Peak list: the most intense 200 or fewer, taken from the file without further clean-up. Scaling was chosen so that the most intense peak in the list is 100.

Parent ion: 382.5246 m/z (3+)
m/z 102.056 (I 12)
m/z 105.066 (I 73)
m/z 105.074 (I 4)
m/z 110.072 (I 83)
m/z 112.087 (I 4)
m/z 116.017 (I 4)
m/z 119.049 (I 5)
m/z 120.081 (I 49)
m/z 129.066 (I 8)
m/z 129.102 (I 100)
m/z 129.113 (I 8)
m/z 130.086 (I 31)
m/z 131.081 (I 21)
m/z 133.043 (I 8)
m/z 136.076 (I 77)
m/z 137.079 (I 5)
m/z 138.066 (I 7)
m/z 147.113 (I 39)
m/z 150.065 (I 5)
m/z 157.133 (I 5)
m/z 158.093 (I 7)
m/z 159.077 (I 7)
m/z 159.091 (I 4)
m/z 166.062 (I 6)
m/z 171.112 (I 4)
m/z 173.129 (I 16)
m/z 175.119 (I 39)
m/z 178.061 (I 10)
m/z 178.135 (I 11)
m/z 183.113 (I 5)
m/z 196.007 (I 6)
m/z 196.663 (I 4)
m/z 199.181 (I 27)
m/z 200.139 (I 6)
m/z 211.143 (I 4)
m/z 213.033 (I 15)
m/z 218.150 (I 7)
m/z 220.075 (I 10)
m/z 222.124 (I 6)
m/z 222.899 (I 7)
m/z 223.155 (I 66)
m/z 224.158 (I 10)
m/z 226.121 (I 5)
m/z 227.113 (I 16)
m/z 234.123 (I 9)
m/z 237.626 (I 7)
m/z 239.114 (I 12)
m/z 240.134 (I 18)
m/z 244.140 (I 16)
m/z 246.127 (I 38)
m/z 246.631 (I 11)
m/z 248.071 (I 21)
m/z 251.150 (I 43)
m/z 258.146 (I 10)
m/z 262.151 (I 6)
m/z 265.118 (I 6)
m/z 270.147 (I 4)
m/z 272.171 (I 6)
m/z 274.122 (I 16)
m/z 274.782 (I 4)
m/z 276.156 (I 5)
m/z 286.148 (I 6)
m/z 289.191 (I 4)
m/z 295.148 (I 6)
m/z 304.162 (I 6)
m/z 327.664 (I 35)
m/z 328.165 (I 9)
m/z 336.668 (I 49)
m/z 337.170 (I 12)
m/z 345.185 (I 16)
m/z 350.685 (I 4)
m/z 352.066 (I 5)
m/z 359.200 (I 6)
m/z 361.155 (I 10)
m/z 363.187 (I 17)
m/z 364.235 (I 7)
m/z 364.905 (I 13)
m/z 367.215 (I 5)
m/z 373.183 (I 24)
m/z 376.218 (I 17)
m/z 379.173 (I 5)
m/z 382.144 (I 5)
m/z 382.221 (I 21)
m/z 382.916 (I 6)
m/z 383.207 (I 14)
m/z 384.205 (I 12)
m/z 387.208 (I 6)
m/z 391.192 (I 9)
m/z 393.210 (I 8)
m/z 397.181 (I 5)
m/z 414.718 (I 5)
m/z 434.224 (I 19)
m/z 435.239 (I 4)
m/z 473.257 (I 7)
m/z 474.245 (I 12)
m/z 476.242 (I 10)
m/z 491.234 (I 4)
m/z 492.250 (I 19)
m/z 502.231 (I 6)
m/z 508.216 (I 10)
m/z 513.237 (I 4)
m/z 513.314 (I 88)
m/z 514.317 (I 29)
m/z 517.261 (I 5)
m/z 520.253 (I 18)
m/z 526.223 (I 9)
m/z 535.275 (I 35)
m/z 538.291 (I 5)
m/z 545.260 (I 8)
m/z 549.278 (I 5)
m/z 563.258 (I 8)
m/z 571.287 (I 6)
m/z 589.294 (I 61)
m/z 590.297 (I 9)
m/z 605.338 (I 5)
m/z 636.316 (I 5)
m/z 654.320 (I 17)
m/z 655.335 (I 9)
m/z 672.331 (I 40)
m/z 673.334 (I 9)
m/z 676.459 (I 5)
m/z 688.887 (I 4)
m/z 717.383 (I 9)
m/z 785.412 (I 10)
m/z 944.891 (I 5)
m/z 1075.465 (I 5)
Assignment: SC[Carbamidomethyl]LIHTASEK
Est. probability: 99%
PTMs: carbamidomethylation on C2
Formula: C47H80N14O17S
Precursor mass error: -2.3 ppm
Backbone bonds with an ion: 8 of 9
From protein: Zinc transporter ZIP6 (Slc39a6, Q4V887)
Location: 287-296
Species: Rattus norvegicus
Precursor neutral mass: 1144.552 Da
Residues the ladder does not order: S1-C2
Matched peaks:
- y1, 147.113
- y2, 276.156
- y3, 363.187
- y4, 434.224
- y5, 535.275
- y6, 672.331
- y6^2+, 336.668
- y7, 785.412
- y7^2+, 393.210
- b2, 248.071
- b3, 361.155
- b4, 474.245
- y1-H2O, 129.102
- y1-NH3, 130.086
- y2-H2O, 258.146
- y5-H2O, 517.261
- y6-H2O, 654.320
- y6-H2O^2+, 327.664
- y7-H2O^2+, 384.205
- b9-H2O^2+, 491.234
- a2, 220.075
- int LIH, 364.235
- int C[Carbamidomethyl]LI, 387.208
- int HTAS, 397.181
- immonium E, 102.056
- immonium H, 110.072
- immonium C(cam), 133.043
- y6-H2O^2+ isotope, 328.165
- y6^2+ isotope, 337.170
- y6 isotope, 673.334
Probable co-eluting peptide: SREFYEKPTSER/4 at m/z 382.94, with y1 175.119, b2 244.140, y2 304.162, b3 373.183, y3 391.192, b4 520.253, y5 589.294, y6 717.383

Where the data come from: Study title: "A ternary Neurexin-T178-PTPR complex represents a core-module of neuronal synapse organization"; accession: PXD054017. Species listed for the study: Mus musculus and Rattus norvegicus. Digestion enzyme: trypsin.